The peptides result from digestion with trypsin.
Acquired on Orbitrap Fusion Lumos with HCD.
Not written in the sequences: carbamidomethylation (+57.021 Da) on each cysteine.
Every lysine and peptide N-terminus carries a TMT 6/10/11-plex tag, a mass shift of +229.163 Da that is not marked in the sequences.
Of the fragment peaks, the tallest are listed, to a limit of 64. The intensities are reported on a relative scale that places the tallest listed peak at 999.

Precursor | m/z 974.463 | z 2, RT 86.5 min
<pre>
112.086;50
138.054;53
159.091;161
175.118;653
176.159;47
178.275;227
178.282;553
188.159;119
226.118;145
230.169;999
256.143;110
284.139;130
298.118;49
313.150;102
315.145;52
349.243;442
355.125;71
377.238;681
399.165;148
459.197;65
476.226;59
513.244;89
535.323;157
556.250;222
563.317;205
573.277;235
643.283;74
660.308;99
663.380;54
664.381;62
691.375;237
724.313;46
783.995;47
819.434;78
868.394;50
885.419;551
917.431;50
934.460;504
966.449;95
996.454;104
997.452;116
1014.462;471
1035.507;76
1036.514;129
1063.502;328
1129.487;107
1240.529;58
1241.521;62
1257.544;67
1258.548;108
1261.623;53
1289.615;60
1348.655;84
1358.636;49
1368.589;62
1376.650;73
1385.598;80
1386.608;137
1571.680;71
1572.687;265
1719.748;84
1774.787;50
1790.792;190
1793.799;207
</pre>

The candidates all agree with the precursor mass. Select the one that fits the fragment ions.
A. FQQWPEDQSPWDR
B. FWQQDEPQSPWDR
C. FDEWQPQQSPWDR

B = FWQQDEPQSPWDR.

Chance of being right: 0.99
Annotation:
m/z 112.086: imm. R-NH3
m/z 159.091: imm. W
m/z 175.118: y1
m/z 226.118: int. PQ
m/z 230.169: cleaved tag
m/z 256.143: int. PW-CO
m/z 284.139: int. PW
m/z 313.150: int. PQS
m/z 315.145: int. WQ
m/z 349.243: a1
m/z 377.238: b1
m/z 399.165: int. PWD
m/z 459.197: y3-NH3
m/z 476.226: y3
m/z 535.323: a2
m/z 556.250: y4-NH3
m/z 563.317: b2
m/z 573.277: y4
m/z 643.283: y5-NH3
m/z 660.308: y5
m/z 663.380: a3
m/z 691.375: b3
m/z 819.434: b4
m/z 868.394: y7-NH3
m/z 885.419: y7
m/z 917.431: b5-NH3
m/z 934.460: b5
m/z 996.454: y8-H2O
m/z 997.452: y8-H2O isotope
m/z 1014.462: y8
m/z 1035.507: a6
m/z 1063.502: b6
m/z 1129.487: y9
m/z 1240.529: y10-NH3
m/z 1257.544: y10
m/z 1368.589: y11-NH3
m/z 1385.598: y11
m/z 1571.680: y12